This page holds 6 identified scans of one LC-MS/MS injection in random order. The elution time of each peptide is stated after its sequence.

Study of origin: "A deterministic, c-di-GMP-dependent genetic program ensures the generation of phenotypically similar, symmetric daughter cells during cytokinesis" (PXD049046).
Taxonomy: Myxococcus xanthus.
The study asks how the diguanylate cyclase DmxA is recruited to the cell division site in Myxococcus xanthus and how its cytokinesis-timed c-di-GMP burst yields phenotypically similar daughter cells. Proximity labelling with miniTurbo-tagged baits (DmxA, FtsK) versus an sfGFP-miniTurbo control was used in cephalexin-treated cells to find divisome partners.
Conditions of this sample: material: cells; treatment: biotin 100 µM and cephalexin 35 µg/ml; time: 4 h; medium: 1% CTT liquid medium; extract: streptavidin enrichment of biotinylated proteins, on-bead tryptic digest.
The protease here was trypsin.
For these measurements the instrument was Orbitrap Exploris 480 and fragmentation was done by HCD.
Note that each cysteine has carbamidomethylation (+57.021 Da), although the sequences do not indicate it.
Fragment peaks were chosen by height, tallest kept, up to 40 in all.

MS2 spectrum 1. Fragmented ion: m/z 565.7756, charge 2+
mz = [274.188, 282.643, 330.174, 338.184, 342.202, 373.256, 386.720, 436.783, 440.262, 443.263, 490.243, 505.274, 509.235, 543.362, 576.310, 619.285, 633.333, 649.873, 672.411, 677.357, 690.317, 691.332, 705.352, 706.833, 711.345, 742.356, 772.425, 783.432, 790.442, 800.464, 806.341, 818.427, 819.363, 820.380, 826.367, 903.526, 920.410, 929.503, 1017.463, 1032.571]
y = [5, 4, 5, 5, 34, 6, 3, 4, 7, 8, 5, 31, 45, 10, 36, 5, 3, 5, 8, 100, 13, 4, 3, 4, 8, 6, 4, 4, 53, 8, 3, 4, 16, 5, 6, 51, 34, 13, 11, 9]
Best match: LPTEAEWER
Assignment confidence: 99%
Next best: none
Matched peaks: y3 at 490.243; y8²⁺ at 509.235; y4 at 619.285; y5 at 690.317; y6 at 819.363; y7 at 920.410; y8 at 1017.463
Apparently also in the isolation window: VELLTAGTTAR, 2+, precursor 566.32. Ions: b3 at 342.202; y5 at 505.274; y6 at 576.310; y7 at 677.357; y8 at 790.442; y9 at 903.526; y10 at 1032.571
Retention time: 17.6 min

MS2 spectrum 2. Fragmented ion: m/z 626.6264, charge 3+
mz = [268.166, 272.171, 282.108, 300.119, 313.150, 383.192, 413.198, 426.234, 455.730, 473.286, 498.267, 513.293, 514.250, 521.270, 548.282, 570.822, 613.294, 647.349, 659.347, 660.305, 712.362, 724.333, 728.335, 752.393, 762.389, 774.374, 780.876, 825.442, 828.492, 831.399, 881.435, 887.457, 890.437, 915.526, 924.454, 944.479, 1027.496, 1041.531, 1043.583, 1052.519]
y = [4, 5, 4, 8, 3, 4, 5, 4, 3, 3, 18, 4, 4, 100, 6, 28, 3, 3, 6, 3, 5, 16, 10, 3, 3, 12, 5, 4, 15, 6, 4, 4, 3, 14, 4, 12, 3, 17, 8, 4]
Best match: DTTLGAYEHQDVPFER
Assignment confidence: 99%
Next best: none
Matched peaks: b3-H2O at 300.119; b4-H2O at 413.198; y8²⁺ at 514.250; y4 at 548.282; y5 at 647.349; y10²⁺ at 660.305; y12²⁺ at 724.333; y13²⁺ at 780.876; y14²⁺ at 831.399; y7 at 890.437; y8 at 1027.496
Apparently also in the isolation window: YAEHAGVPVQIVDPEPR, 3+, precursor 626.32. Ions: y2 at 272.171; y4 at 498.267; y5 at 613.294; y6 at 712.362; b7 at 728.335; y7 at 825.442; b9 at 924.454; b10 at 1052.519
Retention time: 21.1 min

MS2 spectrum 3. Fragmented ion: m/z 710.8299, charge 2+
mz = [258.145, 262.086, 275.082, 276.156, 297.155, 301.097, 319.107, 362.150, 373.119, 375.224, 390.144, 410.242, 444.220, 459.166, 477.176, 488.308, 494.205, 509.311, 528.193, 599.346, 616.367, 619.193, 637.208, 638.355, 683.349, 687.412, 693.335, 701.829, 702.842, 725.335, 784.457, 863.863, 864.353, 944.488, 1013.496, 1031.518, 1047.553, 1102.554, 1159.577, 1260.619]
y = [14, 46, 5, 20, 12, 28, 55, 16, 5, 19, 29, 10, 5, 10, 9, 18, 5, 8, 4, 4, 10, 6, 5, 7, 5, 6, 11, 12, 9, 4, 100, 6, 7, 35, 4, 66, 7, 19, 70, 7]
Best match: CTGASCPAQLVEK
Assignment confidence: 99%
Next best: none
Matched peaks: y2-H2O at 258.145; b2 at 262.086; y2 at 276.156; PAQ internal at 297.155; b3-H2O at 301.097; b3 at 319.107; a4 at 362.150; y3 at 375.224; b4 at 390.144; PAQL internal at 410.242; b5-H2O at 459.166; b5 at 477.176; y4 at 488.308; PAQLV internal at 509.311; y5-NH3 at 599.346; y5 at 616.367; b6-H2O at 619.193; b6 at 637.208; PAQLVE internal at 638.355; p-H2O²⁺ at 701.829; y7 at 784.457; y8 at 944.488; y9 at 1031.518; y10 at 1102.554; y11 at 1159.577; y12 at 1260.619
Retention time: 14.4 min

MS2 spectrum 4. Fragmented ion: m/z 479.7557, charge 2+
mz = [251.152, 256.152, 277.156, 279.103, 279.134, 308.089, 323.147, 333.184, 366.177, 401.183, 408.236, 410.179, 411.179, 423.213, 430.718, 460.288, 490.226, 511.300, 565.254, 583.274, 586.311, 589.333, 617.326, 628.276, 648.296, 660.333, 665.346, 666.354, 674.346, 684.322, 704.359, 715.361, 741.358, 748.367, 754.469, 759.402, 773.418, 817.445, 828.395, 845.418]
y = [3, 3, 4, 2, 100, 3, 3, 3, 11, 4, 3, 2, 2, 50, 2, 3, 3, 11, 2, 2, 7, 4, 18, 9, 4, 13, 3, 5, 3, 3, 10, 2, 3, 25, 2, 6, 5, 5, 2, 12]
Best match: LPMGNLDAK
Assignment confidence: 99%
Next best: none
Matched peaks: y7-NH3²⁺ at 366.177; y8²⁺ at 423.213; y6 at 617.326; PMGNLD internal at 628.276; b7 at 741.358; y7 at 748.367; y8-NH3 at 828.395; y8 at 845.418
Retention time: 16.0 min

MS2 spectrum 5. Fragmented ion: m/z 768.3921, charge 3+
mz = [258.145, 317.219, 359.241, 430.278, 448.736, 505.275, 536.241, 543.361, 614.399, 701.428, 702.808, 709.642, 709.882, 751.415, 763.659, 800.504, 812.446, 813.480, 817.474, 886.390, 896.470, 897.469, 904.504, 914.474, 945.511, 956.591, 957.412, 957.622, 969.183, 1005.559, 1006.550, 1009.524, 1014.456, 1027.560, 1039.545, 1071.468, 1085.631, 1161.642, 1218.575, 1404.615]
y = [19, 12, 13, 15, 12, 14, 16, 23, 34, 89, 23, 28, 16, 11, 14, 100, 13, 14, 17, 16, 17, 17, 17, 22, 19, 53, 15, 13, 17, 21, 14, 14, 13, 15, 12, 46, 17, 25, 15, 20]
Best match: SMTGHMLGAAGGFEGVVSALALAR
Assignment confidence: 99%
Next best: none
Matched peaks: VSA internal at 258.145; y3 at 359.241; y4 at 430.278; b12²⁺ at 536.241; y5 at 543.361; y6 at 614.399; y7 at 701.428; b15²⁺ at 702.808; y8 at 800.504; b9 at 886.390; y10 at 956.591; b11 at 1014.456; b12 at 1071.468; y11 at 1085.631; b15 at 1404.615
Apparently also in the isolation window: HGIYALTGTIIGVTSSSAVGVAVK, 3+, precursor 767.76. Ions: y3 at 317.219; y9 at 817.474; b9 at 914.474; y11 at 1005.559; b10 at 1027.560; y13 at 1161.642
Retention time: 40.5 min

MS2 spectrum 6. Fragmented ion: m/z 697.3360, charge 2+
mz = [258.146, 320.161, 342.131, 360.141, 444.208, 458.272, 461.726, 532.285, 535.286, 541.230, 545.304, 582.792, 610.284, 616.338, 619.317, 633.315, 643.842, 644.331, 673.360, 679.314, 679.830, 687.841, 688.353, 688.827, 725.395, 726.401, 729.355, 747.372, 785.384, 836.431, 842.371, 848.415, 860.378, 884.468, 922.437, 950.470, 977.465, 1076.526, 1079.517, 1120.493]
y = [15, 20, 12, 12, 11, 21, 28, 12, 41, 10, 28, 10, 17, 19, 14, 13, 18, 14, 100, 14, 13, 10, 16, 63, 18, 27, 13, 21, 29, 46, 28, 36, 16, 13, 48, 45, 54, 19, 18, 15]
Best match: LSNENYGASPVSR
Assignment confidence: 99%
Next best: none
Matched peaks: b4 at 444.208; y4 at 458.272; b5-NH3 at 541.230; y5 at 545.304; y6 at 616.338; y7 at 673.360; p-NH3²⁺ at 688.827; y8 at 836.431; y9 at 950.470; y10 at 1079.517
Apparently also in the isolation window: ETEIHSYPYQK, 2+, precursor 697.83. Ions: b3 at 360.141; y4 at 535.286; b5 at 610.284; y6 at 785.384; b7 at 860.378; y7 at 922.437; b9 at 1120.493
Retention time: 12.0 min